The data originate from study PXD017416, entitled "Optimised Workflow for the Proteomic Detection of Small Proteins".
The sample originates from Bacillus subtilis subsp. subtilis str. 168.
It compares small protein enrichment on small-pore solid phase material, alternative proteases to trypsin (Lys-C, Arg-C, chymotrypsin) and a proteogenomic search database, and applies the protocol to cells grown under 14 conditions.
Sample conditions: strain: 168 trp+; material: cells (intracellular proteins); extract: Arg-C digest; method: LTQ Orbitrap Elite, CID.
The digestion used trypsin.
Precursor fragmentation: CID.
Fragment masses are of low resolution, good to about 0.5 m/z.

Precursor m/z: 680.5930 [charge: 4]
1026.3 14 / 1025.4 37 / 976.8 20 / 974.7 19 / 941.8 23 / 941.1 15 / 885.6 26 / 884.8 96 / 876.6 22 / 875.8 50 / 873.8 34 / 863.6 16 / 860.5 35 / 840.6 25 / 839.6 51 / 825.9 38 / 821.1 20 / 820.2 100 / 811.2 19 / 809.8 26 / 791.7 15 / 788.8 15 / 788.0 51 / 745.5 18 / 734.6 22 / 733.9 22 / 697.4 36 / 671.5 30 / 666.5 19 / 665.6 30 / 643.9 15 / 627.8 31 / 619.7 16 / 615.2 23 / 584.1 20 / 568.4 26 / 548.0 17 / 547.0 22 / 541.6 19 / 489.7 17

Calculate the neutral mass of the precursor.
That works out to 2718.343 Da: (m/z − 1.00728) × 4.

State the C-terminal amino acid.
Arginine, R.

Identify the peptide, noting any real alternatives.
MNLKALPAIEGDHNLKNYEETYR (confidence 0.99)

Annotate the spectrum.
541.6 b10^2+
568.4 y4
627.8 b12^2+ or y15^3+
665.6 y10^2+
671.5 b6
697.4 y5
733.9 y11^2+
788.0 y20^3+
791.7 y12^2+
809.8 b15^2+
820.2 y13^2+
825.9 y21^3+
839.6 b8
840.6 b8 isotope
860.5 y6
873.8 b16^2+
884.8 y14^2+
941.1 y15^2+
976.8 y16^2+
1025.4 y17^2+

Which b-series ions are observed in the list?
b6, b8, b10, b15 and b16.

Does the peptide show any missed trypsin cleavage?
Missed cleavage count: 2; located after K4 and K16.

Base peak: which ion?
The peak at m/z 820.2 is the ion y13^2+, which here means the last 13 residues (GDHNLKNYEETYR), charge 2+.